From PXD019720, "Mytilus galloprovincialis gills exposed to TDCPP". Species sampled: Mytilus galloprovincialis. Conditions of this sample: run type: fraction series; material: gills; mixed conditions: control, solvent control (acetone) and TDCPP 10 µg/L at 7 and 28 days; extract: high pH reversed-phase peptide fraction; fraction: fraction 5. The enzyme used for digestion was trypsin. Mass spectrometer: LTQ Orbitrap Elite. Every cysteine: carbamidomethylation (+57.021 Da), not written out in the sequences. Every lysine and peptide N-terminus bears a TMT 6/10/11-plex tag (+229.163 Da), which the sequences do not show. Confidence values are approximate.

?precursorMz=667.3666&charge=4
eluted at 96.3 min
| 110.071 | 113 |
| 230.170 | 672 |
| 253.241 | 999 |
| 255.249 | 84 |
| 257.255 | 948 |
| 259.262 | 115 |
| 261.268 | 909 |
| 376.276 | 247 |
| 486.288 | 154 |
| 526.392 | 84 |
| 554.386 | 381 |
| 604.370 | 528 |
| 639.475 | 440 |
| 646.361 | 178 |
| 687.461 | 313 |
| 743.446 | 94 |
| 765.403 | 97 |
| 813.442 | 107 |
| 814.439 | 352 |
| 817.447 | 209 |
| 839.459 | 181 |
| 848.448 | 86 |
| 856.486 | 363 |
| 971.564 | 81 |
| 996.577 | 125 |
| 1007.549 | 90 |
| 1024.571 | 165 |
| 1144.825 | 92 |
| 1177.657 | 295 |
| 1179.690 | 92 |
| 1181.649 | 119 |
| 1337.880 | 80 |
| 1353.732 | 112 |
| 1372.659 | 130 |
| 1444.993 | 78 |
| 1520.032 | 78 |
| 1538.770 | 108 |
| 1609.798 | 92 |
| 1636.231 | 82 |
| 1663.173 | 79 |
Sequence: LRENNPAITDLNDPNRPMK
Confidence in the match: 90%
PTMs: only the fixed ones
Matched intensity: 31%
Species: Mytilus galloprovincialis
Observed mass: 2665.437 Da
Order taken from the database: L1-N5, P6-A7, T9-D10, L11-D13, P14-R16, P17-M18
Assigned peaks: 230.17 is tag ion, 376.28 is y1, 486.29 is y6 2+, 604.37 is y3, 743.45 is y4-NH3, 765.40 is y11 2+, 839.46 is b5-NH3, 848.45 is b13 2+, 856.49 is b5, 971.56 is y6, 996.58 is a7, 1007.55 is b7-NH3, 1024.57 is b7, 1353.73 is b10